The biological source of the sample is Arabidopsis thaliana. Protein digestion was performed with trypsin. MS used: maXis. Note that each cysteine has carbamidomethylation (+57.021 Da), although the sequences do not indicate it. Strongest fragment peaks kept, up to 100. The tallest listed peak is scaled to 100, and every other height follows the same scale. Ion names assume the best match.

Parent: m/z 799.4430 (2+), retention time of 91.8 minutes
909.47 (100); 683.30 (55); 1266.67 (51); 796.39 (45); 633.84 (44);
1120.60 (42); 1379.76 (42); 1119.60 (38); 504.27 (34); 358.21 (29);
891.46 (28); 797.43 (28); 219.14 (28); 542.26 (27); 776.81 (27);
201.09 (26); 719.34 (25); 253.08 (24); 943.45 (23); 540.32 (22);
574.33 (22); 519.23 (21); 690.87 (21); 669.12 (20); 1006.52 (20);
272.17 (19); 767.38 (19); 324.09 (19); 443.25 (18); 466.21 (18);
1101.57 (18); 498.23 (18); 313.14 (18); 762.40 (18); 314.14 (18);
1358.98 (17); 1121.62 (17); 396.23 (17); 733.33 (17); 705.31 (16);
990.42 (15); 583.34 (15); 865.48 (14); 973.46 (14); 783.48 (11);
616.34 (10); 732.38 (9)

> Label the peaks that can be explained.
{"909.47": "b8", "683.30": "b6", "1266.67": "b11", "796.39": "b7", "633.84": "b11(2+)", "1120.60": "b10 isotope", "1379.76": "b12", "1119.60": "b10", "358.21": "internal-PIF", "891.46": "b8-H2O", "219.14": "y2", "1006.52": "b9"}

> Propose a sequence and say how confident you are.
DSTIEHLLPIFLSL [99%]

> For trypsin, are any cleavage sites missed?
None.